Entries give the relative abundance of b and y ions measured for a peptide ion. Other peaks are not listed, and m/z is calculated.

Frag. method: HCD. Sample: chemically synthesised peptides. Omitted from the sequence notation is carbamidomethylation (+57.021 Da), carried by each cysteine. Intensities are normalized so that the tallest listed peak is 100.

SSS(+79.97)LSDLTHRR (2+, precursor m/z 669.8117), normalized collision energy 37
175.071 | 6 = b2+ / 175.119 | 63 = y1+ / 341.709 | 100 = y5++ / 399.222 | 12 = y6++ / 442.738 | 10 = y7++
468.279 | 9 = y3+ / 499.281 | 25 = y8++ / 569.327 | 5 = y4+ / 682.411 | 12 = y5+ / 884.470 | 7 = y7+

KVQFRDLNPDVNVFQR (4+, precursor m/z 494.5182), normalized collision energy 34
175.119 | 22 = y1+ / 225.627 | 4 = y3++ / 228.171 | 3 = b2+ / 275.161 | 2 = y4++ / 303.178 | 36 = y2+
356.229 | 1 = b3+ / 387.716 | 5 = b6++ / 444.259 | 8 = b7++ / 450.246 | 100 = y3+ / 501.280 | 81 = b8++
549.314 | 33 = y4+ / 549.806 | 5 = b9++ / 558.298 | 2 = b14+++ / 607.320 | 94 = b10++ / 656.854 | 19 = b11++
663.357 | 37 = y5+ / 713.875 | 14 = b12++ / 762.426 | 7 = y6+ / 763.410 | 4 = b13++ / 874.447 | 2 = y14++
887.510 | 3 = b7+ / 1001.553 | 9 = b8+ / 1213.632 | 2 = b10+

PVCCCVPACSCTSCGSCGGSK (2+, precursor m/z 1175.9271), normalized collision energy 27
197.128 | 2 = b2+ / 348.188 | 3 = y4+ / 357.159 | 11 = b3+ / 508.218 | 4 = y5+ / 517.190 | 6 = b4+
652.272 | 6 = y7+ / 677.220 | 17 = b5+ / 776.289 | 38 = b6+ / 788.286 | 2 = y15++ / 812.303 | 4 = y8+
873.342 | 2 = b7+ / 899.335 | 6 = y9+ / 944.379 | 3 = b8+ / 997.851 | 1 = y18++ / 1000.382 | 5 = y10+
1077.867 | 8 = y19++ / 1104.409 | 2 = b9+ / 1160.413 | 6 = y11+ / 1191.441 | 3 = b10+ / 1247.445 | 9 = y12+
1407.476 | 11 = y13+ / 1452.520 | 2 = b12+ / 1478.513 | 5 = y14+ / 1539.552 | 2 = b13+ / 1575.565 | 100 = y15+
1674.634 | 6 = y16+ / 1834.665 | 3 = y17+ / 1994.695 | 4 = y18+

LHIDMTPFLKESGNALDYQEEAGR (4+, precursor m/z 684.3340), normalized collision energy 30
175.119 | 9 = y1+ / 232.140 | 15 = y2+ / 251.150 | 59 = b2+ / 303.178 | 25 = y3+ / 364.234 | 28 = b3+
426.696 | 4 = y7++ / 432.220 | 42 = y4+ / 479.261 | 15 = b4+ / 552.280 | 3 = b15+++ / 561.263 | 100 = y5+
610.302 | 17 = b5+ / 689.321 | 55 = y6+ / 711.349 | 51 = b6+ / 735.376 | 9 = b13++ / 768.372 | 3 = b20+++
792.398 | 35 = b14++ / 827.917 | 40 = b15++ / 852.385 | 46 = y7+ / 941.972 | 41 = b17++ / 955.471 | 15 = b8+
967.412 | 77 = y8+ / 1068.555 | 21 = b9+ / 1080.496 | 4 = y9+

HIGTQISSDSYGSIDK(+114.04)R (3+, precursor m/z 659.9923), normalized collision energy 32
175.119 | 13 = y1+ / 251.150 | 13 = b2+ / 369.201 | 12 = b7++ / 409.219 | 6 = b4+ / 417.257 | 36 = y2+
513.746 | 5 = b10++ / 520.262 | 5 = y8++ / 532.284 | 37 = y3+ / 537.278 | 40 = b5+ / 645.368 | 22 = y4+
650.362 | 34 = b6+ / 732.400 | 32 = y5+ / 737.394 | 12 = b7+ / 789.421 | 100 = y6+ / 939.453 | 21 = b9+
952.485 | 23 = y7+ / 1026.485 | 31 = b10+ / 1039.517 | 16 = y8+ / 1154.544 | 7 = y9+ / 1241.576 | 7 = y10+
1328.608 | 5 = y11+

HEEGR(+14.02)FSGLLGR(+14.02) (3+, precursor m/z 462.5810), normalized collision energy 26
189.135 | 4 = y1+ / 267.109 | 14 = b2+ / 312.148 | 1 = b5++ / 359.240 | 1 = y3+ / 396.151 | 1 = b3+
495.796 | 16 = y9++ / 514.251 | 2 = b9++ / 529.346 | 1 = y5+ / 560.317 | 58 = y10++ / 570.793 | 2 = b10++
599.304 | 3 = b11++ / 624.838 | 100 = y11++ / 763.446 | 2 = y7+

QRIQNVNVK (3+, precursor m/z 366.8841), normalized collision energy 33
147.113 | 100 = y1+ / 199.629 | 5 = b3++ / 246.181 | 38 = y2+ / 285.167 | 56 = b2+ / 360.224 | 47 = y3+
370.214 | 10 = b6++ / 398.251 | 65 = b3+ / 459.293 | 26 = y4+ / 526.310 | 22 = b4+ / 573.336 | 17 = y5+
640.353 | 17 = b5+ / 739.421 | 4 = b6+

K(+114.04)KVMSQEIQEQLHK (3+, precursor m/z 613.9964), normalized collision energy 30
147.113 | 19 = y1+ / 284.172 | 37 = y2+ / 301.178 | 2 = b4++ / 344.694 | 3 = b5++ / 371.240 | 12 = b2+
391.711 | 10 = y6++ / 397.256 | 13 = y3+ / 408.723 | 12 = b6++ / 448.253 | 24 = y7++ / 470.309 | 8 = b3+
473.245 | 55 = b7++ / 512.775 | 4 = y8++ / 525.314 | 15 = y4+ / 529.787 | 9 = b8++ / 593.816 | 7 = b9++
601.349 | 21 = b4+ / 620.320 | 7 = y10++ / 658.337 | 10 = b10++ / 685.840 | 6 = y11++ / 688.381 | 13 = b5+
722.367 | 6 = b11++ / 735.375 | 11 = y12++ / 778.909 | 3 = b12++ / 782.416 | 100 = y6+ / 799.422 | 11 = y13++
816.440 | 23 = b6+ / 847.438 | 6 = b13++ / 895.500 | 45 = y7+ / 945.482 | 71 = b7+ / 1024.542 | 22 = y8+
1058.566 | 14 = b8+

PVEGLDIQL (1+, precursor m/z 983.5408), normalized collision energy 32
197.128 | 19 = b2+ / 260.160 | 8 = y2+ / 326.171 | 27 = b3+ / 373.245 | 2 = y3+ / 383.193 | 31 = b4+
496.277 | 16 = b5+ / 611.304 | 100 = b6+ / 658.377 | 1 = y6+ / 724.388 | 17 = b7+ / 787.420 | 2 = y7+
852.446 | 8 = b8+

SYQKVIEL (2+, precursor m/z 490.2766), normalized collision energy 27
132.102 | 73 = y1+ / 251.103 | 46 = b2+ / 261.145 | 21 = y2+ / 360.208 | 3 = b6++ / 365.229 | 4 = y6++
374.229 | 7 = y3+ / 379.161 | 16 = b3+ / 424.729 | 8 = b7++ / 446.761 | 9 = y7++ / 473.297 | 2 = y4+
507.256 | 13 = b4+ / 601.392 | 36 = y5+ / 606.325 | 64 = b5+ / 719.409 | 70 = b6+ / 729.451 | 100 = y6+
848.451 | 57 = b7+ / 892.514 | 2 = y7+

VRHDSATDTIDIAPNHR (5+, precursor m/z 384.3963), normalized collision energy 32
175.119 | 39 = y1+ / 254.635 | 13 = b4++ / 256.177 | 7 = b2+ / 262.140 | 53 = y4++ / 297.659 | 42 = y5++
298.151 | 53 = b5++ / 312.178 | 12 = y2+ / 333.670 | 25 = b6++ / 354.201 | 3 = y6++ / 366.184 | 6 = b10+++
384.193 | 19 = b7++ / 393.236 | 6 = b3+ / 411.714 | 13 = y7++ / 426.221 | 23 = y3+ / 441.707 | 64 = b8++
468.257 | 2 = y8++ / 492.231 | 13 = b9++ / 498.251 | 1 = b14+++ / 508.263 | 19 = b4+ / 523.274 | 100 = y4+
576.294 | 2 = y10++ / 594.311 | 62 = y5+ / 606.286 | 5 = b11++ / 666.332 | 22 = b6+ / 707.395 | 3 = y6+
767.379 | 5 = b7+ / 822.422 | 2 = y7+ / 882.406 | 17 = b8+